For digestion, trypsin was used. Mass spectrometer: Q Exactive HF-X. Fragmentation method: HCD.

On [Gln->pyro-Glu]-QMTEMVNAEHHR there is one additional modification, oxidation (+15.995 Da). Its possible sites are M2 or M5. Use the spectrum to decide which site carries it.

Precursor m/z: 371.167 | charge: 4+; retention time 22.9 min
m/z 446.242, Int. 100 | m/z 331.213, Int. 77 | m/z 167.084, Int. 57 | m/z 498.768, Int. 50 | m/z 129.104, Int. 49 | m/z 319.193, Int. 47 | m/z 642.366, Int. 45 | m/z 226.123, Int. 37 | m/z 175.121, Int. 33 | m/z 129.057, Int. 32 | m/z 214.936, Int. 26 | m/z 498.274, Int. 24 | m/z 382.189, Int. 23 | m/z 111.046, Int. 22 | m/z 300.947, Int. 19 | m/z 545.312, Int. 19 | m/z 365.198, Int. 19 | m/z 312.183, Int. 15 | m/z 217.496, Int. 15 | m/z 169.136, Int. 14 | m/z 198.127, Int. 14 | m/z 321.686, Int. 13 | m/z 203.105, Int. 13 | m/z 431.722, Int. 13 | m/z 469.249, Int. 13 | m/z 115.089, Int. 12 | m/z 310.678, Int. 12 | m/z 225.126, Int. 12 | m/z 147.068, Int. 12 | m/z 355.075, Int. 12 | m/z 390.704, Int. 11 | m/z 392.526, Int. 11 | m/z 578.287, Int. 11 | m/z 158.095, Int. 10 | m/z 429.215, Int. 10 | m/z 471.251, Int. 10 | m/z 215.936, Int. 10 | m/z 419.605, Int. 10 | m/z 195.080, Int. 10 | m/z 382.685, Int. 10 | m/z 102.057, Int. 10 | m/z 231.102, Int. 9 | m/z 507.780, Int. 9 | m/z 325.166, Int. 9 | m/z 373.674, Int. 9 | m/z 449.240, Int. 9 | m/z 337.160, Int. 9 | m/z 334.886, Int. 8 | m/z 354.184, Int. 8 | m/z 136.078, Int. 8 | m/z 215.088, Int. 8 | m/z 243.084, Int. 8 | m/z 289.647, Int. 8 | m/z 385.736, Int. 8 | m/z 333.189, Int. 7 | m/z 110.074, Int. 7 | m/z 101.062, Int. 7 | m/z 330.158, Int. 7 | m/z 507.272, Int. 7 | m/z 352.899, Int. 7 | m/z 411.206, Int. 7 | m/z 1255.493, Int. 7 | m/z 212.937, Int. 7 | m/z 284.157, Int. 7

Agreement with b2 at 243.084 and y8+++ at 337.160 is found for M5 but not for M2. The peptide is [Gln->pyro-Glu]-QMTEM[Oxidation]VNAEHHR; the site is M5.

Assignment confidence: 95%
Close rivals: [Gln->pyro-Glu]-QM[Oxidation]TEMVNAEHHR (prob. 5%)
Fragment assignments (first sequence): {"y1": 175.121, "y2": 312.183, "y3": 449.240, "y3++": 225.126, "y4": 578.287, "y4++": 289.647, "y5++": 325.166, "y6++": 382.189, "y7++": 431.722, "y8+++": 337.160, "b2": 243.084, "y1-NH3": 158.095, "y6-NH3++": 373.674, "a2": 215.088, "E immonium": 102.057, "H immonium": 110.074}